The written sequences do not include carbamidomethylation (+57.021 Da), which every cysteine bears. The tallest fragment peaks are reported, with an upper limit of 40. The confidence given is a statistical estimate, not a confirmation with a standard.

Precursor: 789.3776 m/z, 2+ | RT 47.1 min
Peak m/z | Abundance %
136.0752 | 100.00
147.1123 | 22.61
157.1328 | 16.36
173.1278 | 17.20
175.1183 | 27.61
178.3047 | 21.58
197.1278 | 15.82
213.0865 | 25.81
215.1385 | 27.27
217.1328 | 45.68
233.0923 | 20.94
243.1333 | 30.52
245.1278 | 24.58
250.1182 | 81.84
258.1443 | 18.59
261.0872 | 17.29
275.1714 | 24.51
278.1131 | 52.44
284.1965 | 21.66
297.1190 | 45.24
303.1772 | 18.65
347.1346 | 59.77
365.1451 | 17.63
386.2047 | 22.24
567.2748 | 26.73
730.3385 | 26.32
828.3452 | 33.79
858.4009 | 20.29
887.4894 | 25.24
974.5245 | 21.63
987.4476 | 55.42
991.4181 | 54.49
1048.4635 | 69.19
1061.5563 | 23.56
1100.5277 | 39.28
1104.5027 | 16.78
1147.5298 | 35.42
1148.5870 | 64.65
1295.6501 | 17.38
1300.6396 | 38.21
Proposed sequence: NYSLLEQYYEQK (99%)
Mods: none | Error: -0.2 ppm | Share of listed intensity explained: 51% | Bond coverage: 9 of 11 | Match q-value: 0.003 | Order taken from the database: N1-Y2, Y9-E10
Peak assignments: 136.0752 immonium Y | 147.1123 y1 | 215.1385 int. LE-CO | 243.1333 int. LE | 250.1182 a2 | 258.1443 y2-NH3 | 261.0872 b2-NH3 | 275.1714 y2 | 278.1131 b2 | 347.1346 b3-H2O | 365.1451 b3 | 386.2047 y3-H2O | 567.2748 y4 | 730.3385 y5 | 858.4009 y6 | 987.4476 y7 | 1100.5277 y8 | 1300.6396 y10

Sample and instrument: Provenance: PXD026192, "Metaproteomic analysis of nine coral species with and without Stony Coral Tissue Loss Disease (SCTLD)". The enzyme used for digestion was trypsin. The instrument in this experiment was Orbitrap Fusion Lumos.